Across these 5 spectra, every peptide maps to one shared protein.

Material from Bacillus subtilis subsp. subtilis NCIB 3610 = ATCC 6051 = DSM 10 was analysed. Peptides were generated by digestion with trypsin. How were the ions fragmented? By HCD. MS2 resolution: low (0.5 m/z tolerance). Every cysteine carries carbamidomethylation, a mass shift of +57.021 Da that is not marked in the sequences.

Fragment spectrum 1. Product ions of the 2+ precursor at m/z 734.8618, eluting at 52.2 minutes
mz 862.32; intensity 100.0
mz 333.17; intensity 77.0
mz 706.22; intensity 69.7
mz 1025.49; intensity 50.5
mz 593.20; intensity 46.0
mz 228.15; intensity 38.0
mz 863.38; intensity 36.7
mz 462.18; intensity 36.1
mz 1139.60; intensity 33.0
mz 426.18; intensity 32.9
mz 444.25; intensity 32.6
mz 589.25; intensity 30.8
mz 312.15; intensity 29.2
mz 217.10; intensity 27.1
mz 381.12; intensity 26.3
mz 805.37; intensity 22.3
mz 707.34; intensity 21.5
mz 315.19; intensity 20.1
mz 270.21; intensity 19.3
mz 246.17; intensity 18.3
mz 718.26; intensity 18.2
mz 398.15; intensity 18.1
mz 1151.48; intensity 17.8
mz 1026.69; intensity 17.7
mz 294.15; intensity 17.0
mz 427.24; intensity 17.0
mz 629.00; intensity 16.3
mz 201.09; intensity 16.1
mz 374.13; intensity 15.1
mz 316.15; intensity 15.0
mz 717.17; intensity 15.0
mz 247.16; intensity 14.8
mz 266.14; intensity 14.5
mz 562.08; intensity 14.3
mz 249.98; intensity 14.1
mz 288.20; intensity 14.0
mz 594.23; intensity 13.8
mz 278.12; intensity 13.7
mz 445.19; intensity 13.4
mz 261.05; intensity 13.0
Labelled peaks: b2 at 217.10; b3-H2O at 312.15; y2-H2O at 315.19; y2 at 333.17; b4-H2O at 426.18; b4 at 444.25; y3 at 462.18; b5-H2O at 589.25; y4 at 593.20; y4 M+1 at 594.23; y5 at 706.22; y5 M+1 at 707.34; y6 at 805.37; y7 at 862.32; y7 M+1 at 863.38; y8 at 1025.49; y9 at 1139.60
Matches: {"ESLNYGVLMEWK": 0.99}

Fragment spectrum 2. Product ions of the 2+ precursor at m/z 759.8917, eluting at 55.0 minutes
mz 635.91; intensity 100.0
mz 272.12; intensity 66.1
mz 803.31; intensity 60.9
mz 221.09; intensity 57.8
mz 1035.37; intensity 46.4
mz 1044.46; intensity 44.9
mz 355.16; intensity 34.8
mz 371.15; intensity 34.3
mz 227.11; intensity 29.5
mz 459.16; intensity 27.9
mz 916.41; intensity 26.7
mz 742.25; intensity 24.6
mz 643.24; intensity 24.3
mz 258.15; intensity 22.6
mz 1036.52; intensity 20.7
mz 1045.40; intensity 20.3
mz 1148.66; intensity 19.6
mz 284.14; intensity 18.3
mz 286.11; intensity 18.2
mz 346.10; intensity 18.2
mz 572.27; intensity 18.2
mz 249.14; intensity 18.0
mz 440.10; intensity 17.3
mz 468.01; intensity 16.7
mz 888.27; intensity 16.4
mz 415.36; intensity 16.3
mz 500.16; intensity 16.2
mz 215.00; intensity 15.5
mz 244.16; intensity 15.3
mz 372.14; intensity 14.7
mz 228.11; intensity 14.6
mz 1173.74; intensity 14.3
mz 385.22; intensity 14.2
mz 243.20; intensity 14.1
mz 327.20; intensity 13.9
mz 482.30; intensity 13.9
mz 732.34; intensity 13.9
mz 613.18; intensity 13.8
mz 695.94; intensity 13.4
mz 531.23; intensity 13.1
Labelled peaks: y2-NH3 at 215.00; a2 at 221.09; b2 at 249.14; y3 or b3 at 346.10; y4 at 459.16; y5 at 572.27; y12++ at 635.91; y6 at 643.24; y7 at 803.31; y8 at 916.41; y10 at 1044.46; y10 M+1 at 1045.40
Matches: {"TFPEGALCALINGR": 0.99}

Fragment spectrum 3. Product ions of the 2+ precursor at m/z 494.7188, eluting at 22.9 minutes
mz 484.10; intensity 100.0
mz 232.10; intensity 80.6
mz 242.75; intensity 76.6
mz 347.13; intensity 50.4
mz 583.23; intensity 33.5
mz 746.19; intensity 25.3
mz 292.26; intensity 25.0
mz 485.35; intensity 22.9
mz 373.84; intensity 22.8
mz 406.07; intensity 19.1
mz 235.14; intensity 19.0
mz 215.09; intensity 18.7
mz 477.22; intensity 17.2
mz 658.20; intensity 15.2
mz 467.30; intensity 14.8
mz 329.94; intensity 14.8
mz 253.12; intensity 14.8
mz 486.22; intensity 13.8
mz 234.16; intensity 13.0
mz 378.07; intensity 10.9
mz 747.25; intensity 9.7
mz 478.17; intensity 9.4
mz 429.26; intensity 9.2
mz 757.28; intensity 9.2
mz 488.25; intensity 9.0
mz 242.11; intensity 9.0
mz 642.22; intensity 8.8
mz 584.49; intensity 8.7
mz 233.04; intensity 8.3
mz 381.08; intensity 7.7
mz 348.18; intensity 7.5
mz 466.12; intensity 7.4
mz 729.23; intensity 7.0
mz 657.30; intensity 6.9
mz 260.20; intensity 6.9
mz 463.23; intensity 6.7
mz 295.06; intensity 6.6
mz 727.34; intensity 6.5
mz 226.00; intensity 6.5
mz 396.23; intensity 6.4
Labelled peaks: a2 or y2-NH3 at 215.09; b2-NH3 at 226.00; y2 at 232.10; y4++ at 242.75; y5++ at 292.26; y3 at 347.13; y6++ at 373.84; a3 at 378.07; b3 at 406.07; y4-H2O at 466.12; y4 at 484.10; y5 at 583.23; b5 at 642.22; y6 at 746.19; y6 M+1 at 747.25; b6 at 757.28
Matches: {"[-17.0265]-QMYVHDGR": 0.99}

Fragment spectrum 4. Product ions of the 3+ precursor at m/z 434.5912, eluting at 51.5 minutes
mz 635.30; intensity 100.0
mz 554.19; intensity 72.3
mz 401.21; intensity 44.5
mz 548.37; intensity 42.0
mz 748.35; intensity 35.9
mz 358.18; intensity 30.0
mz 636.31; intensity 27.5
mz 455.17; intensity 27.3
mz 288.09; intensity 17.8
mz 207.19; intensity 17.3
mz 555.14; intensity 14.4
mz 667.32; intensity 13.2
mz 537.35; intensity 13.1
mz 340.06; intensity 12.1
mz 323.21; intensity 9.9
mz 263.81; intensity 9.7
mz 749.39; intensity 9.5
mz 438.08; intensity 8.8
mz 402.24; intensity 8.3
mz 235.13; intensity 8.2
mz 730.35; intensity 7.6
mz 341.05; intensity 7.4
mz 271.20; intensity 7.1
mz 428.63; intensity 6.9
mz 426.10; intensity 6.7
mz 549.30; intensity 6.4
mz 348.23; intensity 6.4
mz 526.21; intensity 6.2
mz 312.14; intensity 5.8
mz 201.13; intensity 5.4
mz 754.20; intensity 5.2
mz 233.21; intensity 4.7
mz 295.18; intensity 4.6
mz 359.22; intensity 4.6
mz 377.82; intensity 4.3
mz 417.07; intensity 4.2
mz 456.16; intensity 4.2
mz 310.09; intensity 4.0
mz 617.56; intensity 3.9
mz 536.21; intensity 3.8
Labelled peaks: y3++ at 201.13; y2-NH3 at 271.20; y2 at 288.09; b3-H2O at 340.06; b3 at 358.18; b3 M+1 at 359.22; b7++ at 377.82; y3 at 401.21; y3 M+1 at 402.24; b4-NH3 at 438.08; b4 at 455.17; b4 M+1 at 456.16; b5-H2O at 536.21; y4 at 548.37; y4 M+1 at 549.30; b5 at 554.19; b5 M+1 at 555.14; y5 at 635.30; y5 M+1 at 636.31; b6 at 667.32; y6-H2O at 730.35; y6 at 748.35; y6 M+1 at 749.39; b7 at 754.20
Matches: {"KNDPVLSFLLR": 0.99}

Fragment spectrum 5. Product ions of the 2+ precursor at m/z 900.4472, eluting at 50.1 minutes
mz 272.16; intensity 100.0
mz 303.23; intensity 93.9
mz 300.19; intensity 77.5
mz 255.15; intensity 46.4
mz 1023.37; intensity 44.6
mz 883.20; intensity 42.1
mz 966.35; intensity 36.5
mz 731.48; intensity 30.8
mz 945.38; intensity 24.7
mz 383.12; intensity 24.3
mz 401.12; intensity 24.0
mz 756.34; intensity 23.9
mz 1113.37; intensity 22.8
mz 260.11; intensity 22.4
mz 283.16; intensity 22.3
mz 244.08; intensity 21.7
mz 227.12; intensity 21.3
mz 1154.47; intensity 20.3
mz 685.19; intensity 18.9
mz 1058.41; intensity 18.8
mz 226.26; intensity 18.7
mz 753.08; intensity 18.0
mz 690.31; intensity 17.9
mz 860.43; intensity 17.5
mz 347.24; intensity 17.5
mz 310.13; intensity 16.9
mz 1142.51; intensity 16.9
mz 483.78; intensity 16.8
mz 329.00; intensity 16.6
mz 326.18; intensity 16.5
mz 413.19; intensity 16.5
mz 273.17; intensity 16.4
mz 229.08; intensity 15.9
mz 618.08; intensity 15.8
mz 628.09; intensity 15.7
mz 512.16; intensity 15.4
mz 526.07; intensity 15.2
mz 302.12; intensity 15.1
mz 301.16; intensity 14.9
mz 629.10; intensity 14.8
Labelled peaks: a2 at 272.16; b2-NH3 at 283.16; b2 at 300.19; y2 at 303.23; y3-NH3 at 401.12; b3-H2O at 413.19; y8++ at 512.16; y6 at 731.48; y7 at 860.43; y8 at 1023.37; y9 or a9 at 1154.47
Matches: {"WLMNTMYELTVDKR": 0.99}

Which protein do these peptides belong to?
Uncharacterized N-acetyltransferase YkwB (ykwB, Q796K9).

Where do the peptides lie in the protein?
QMYVHDGR (6-13), TFPEGALCALINGR (60-73), WLMNTMYELTVDKR (132-145), KNDPVLSFLLR (179-189), ESLNYGVLMEWK (206-217).

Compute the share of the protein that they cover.
The sequence coverage is 59 of 226 residues, equal to 26%.